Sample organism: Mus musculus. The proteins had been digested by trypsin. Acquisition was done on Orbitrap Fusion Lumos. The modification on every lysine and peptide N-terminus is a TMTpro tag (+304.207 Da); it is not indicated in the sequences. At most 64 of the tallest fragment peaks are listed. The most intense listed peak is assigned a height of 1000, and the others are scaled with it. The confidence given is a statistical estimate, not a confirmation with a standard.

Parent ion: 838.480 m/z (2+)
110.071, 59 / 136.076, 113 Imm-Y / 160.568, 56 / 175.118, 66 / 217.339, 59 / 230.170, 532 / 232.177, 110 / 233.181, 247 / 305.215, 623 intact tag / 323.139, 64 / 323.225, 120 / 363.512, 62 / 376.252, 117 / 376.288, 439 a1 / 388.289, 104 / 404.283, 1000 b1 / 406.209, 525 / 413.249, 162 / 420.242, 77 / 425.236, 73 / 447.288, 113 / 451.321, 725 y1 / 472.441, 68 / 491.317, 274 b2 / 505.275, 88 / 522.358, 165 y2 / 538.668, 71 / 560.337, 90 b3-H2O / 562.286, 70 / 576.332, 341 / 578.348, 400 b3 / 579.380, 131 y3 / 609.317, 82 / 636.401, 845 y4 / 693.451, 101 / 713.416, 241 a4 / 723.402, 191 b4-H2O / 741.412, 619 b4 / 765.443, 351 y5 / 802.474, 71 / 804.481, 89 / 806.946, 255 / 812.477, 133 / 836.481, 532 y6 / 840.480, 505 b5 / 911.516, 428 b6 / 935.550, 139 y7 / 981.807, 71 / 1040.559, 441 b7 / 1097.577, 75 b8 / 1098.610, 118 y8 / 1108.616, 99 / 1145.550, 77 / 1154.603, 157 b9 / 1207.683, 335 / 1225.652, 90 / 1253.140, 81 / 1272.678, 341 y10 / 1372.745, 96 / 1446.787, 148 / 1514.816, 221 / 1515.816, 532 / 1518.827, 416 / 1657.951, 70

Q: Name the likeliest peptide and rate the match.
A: VSSYVAEGGAK [very strong]

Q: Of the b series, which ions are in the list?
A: b1, b2, b3, b4, b5, b6, b7, b8 and b9.

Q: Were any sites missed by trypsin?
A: Count: 0.

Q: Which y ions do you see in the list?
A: y1, y2, y3, y4, y5, y6, y7, y8 and y10.

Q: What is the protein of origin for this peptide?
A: Aldehyde dehydrogenase family 16 member A1 (Aldh16a1, Q571I9), residues 554 to 564.